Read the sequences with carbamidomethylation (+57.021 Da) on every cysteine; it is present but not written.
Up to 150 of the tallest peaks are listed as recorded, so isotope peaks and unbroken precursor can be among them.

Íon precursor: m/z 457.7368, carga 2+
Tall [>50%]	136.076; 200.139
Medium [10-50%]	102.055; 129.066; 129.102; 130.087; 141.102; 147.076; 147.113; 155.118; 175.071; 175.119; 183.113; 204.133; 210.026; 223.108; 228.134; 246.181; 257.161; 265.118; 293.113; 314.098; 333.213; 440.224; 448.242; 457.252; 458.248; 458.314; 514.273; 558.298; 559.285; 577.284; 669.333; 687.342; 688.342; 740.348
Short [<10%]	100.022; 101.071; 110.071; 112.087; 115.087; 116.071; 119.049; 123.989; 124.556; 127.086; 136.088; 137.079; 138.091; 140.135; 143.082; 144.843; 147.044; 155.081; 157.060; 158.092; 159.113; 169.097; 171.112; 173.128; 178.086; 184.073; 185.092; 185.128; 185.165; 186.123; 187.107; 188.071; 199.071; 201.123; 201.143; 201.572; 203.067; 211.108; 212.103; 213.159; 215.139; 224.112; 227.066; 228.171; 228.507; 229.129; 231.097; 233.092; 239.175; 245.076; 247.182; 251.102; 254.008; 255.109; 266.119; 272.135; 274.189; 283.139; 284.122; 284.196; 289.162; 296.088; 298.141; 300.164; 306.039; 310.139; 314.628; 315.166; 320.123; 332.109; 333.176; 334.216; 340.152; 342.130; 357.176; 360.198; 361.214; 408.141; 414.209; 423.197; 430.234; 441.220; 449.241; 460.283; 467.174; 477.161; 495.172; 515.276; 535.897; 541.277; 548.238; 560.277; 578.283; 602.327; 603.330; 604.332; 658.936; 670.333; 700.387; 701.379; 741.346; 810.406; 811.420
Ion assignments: 175.119 (y1+), 289.162 (y2+), 360.198 (y3+), 229.129 (y4++), 558.298 (y5+), 687.342 (y6+), 228.134 (b2+), 357.176 (b3+), 158.092 (y1-NH3+), 272.135 (y2-NH3+), 440.224 (y4-NH3+), 541.277 (y5-NH3+), 669.333 (y6-H2O+), 211.108 (b2-NH3+), 340.152 (b3-NH3+), 200.139 (a2+), 283.139 (int(PAN)), 102.055 (imm E), 112.087 (imm R-NH3), 201.143 (a2+ 13C), 670.333 (y6-H2O+ 13C), 688.342 (y6+ 13C)
Best match: NLETPANR
Confidence: high
Molecular formula: C37H63N13O14; Share of listed intensity explained: 24%; Protein: Glutamine synthetase 1, mitochondrial (Gs1, P20477); Position in protein: 54-61; Organism: Drosophila melanogaster; Order not fixed by the main ion series: N1-L2

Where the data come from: This one is from Drosophila melanogaster. The sample: extract: affinity pull-down. Proteolysis was carried out with trypsin. The instrument was Q Exactive, and the fragmentation method was HCD.